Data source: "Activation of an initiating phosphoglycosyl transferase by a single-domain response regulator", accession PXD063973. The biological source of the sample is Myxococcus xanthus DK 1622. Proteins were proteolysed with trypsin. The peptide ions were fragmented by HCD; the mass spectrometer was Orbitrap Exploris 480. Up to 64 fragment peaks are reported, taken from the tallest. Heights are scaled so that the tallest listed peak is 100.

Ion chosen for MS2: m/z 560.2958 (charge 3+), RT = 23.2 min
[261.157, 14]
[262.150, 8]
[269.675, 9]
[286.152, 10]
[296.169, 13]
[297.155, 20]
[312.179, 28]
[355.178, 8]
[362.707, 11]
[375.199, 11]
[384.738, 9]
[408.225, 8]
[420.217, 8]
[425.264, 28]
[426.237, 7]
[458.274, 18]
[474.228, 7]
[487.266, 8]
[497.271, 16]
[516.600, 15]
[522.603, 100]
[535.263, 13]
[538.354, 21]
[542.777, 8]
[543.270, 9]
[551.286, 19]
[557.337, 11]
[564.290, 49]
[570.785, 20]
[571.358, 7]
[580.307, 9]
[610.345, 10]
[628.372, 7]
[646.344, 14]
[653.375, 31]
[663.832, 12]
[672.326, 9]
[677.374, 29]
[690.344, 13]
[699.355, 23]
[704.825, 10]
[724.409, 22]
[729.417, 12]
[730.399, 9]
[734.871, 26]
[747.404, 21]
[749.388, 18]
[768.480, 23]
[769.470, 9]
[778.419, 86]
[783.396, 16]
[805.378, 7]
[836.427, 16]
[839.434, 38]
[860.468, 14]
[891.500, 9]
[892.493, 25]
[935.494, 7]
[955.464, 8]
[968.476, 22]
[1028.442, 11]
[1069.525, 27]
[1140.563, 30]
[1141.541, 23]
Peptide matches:
1. IPAASVATEDADLLHR (99%)
Modified residues: none
Molecular formula: C72H119N21O25
Theoretical neutral mass: 1677.8686 Da
Taxon: Myxococcus xanthus
Neutral mass: 1677.866 Da
Ion assignments:
m/z 522.603: y15(3+)
m/z 839.434: y7
m/z 653.375: y5
m/z 1140.563: y10
m/z 312.179: y2
m/z 425.264: y3
m/z 1069.525: y9
m/z 734.871: y14(2+)
m/z 699.355: y13(2+)
m/z 1141.541: b12
m/z 724.409: y6
m/z 968.476: y8
m/z 570.785: y10(2+)
m/z 783.396: y15(2+)
m/z 497.271: PAASVA internal
m/z 690.344: y13-H2O(2+)
m/z 535.263: y9(2+)
m/z 663.832: y12(2+)
m/z 362.707: y6(2+)
m/z 610.345: b7
m/z 269.675: y4(2+)
m/z 955.464: b10
m/z 420.217: y7(2+)
m/z 426.237: PAASV internal